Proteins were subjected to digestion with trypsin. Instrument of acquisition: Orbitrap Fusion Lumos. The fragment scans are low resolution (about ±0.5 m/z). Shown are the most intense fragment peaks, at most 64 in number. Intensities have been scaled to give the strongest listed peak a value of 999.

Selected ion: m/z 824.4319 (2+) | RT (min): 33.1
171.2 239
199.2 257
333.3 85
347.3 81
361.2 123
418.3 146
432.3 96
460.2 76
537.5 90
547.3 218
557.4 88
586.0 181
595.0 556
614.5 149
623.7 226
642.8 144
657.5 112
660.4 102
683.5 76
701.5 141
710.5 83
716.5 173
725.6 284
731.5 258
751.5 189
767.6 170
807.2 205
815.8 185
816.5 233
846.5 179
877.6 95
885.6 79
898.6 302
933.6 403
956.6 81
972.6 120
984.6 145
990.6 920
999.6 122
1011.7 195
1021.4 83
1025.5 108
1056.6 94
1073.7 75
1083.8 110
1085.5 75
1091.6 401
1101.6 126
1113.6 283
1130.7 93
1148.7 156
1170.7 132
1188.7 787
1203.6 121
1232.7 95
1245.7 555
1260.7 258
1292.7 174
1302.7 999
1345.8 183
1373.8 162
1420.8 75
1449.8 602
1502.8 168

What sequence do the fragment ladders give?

For the precursor at m/z 824.4319 in charge state 2+, the neutral mass is 1646.849 Da.

In the y series, reading runs from the C-terminus and begins at water plus a proton (19.018):
y? 347.3: +328.3 = a gap that this step does not resolve
y? 418.3: +71.0 = A
y? 547.3: +129.0 = E
y? 660.4: +113.1 = L/I
y? 731.5: +71.1 = A
y? 846.5: +115.0 = D
y? 933.6: +87.1 = S
y? 990.6: +57.0 = G
y? 1091.6: +101.0 = T
y? 1188.7: +97.1 = P
y? 1245.7: +57.0 = G
y? 1302.7: +57.0 = G
y? 1449.8: +147.1 = F
Between the last y ion and the whole peptide (MH+): 198.1 = maybe P + T, or V + V; order not shown

b-ion series, N-terminus onward, starting at 1.007 (a proton):
b2 199.2: +198.2 = maybe P + T, or V + V; order not shown
b? 460.2: +261.0 = maybe C(+57.02) + T, or F + N, or M(+15.99) + N; order not shown
b? 557.4: +97.2 = P
b? 1101.6: +544.2 = a gap that this step does not resolve

Putting the steps together: <gap 198.2>FGGPTGSDALEA<gap 328.3>. This is not a full sequence. Read L as L or I.

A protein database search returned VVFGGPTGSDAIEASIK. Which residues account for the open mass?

The gap of 198.2 is VV, calculated 198.137.
The gap of 328.3 is SIK, calculated 328.211.
Total: 1646.852 Da calculated, 1646.849 Da from the precursor.

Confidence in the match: almost certain
Peak identities: 1302.7 -> y14, 990.6 -> y10, 1188.7 -> y12, 1449.8 -> y15, 595.0 -> y12(2+), 1245.7 -> y13, 933.6 -> y9, 1091.6 -> y11, 725.6 -> y15(2+), 731.5 -> y7, 199.2 -> b2, 171.2 -> a2, 623.7 -> y13(2+), 547.3 -> y5, 815.8 -> precursor-18(2+), 586.0 -> y12-18(2+), 846.5 -> y8, 614.5 -> y13-18(2+), 418.3 -> y4, 1101.6 -> b12, 972.6 -> y10-18, 660.4 -> y6, 432.3 -> a5, 557.4 -> b6, 347.3 -> y3, 460.2 -> b5